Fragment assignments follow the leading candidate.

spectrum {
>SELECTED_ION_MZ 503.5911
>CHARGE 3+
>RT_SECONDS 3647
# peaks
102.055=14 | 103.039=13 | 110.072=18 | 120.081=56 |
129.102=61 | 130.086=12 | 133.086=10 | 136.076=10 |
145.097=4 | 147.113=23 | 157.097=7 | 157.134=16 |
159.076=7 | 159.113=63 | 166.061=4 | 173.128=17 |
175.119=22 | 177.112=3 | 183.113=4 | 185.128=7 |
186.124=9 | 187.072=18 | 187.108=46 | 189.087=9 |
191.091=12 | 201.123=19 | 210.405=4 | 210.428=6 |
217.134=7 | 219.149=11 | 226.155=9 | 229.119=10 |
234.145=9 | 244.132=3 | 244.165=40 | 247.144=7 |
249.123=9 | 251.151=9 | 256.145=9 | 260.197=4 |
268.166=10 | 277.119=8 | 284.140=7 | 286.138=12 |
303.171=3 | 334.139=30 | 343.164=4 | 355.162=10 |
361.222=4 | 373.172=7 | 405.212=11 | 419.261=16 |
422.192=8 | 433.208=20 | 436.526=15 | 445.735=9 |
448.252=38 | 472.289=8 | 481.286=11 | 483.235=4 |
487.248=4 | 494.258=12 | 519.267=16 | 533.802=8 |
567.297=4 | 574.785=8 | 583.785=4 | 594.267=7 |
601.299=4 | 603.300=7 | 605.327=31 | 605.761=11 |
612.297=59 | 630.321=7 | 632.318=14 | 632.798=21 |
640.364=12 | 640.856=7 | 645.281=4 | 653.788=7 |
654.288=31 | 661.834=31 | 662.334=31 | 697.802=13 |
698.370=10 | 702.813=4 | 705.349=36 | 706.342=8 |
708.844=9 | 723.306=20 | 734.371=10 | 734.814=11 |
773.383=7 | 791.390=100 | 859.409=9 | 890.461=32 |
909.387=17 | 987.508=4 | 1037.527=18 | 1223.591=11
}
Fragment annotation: y1 +K = 147.11; y2 +S = 234.15; y4 +GK = 419.26; y6 +GE = 605.33; y6++ = 303.17; y7 +E = 734.37; y8 +G = 791.39; y9 +V = 890.46; y9++ = 445.74; y10 +F = 1037.53; y10++ = 519.27; y11++ +E = 583.79; y12 +G = 1223.59; y12++ = 612.30; y13++ +V = 661.83; y14++ +S = 705.35; b2 +VS = 187.11; y1-H2O = 129.10; y1-NH3 = 130.09; y8-H2O = 773.38; y11-H2O++ = 574.79; y12-H2O++ = 603.30; b3-H2O = 268.17; b6-H2O = 601.30; a2 = 159.11; VG internal = 157.10; GE-CO internal = 159.08; GK internal = 186.12; GE internal = 187.07; FV-CO internal = 219.15; FV internal = 247.14; EF-CO internal = 249.12; EF internal = 277.12; VGE internal = 286.14; GEF internal = 334.14; VGEG internal = 343.16; SVGE internal = 373.17; VGEF internal = 433.21; E immonium = 102.06; F immonium = 120.08; y13++ M+1 = 662.33
Proposed sequence: VSVGEFVGEGEGKSK (prob. 0.99)
Elemental formula: C65H105N17O24
Calculated monoisotopic mass: 1507.7518 Da
Precursor error: -0.2 ppm
Cleavages seen: 12 of 14
Measured neutral mass: 1507.751 Da

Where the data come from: The sample originates from Homo sapiens. BT-474 cell lysates digested; full proteome fractionated by hydrophilic strong anion exchange (24 fractions) and phosphopeptides enriched and fractionated (4 fractions); LC-MS/MS on a Q Exactive. Enzyme used for proteolysis: trypsin. Fragmentation by HCD.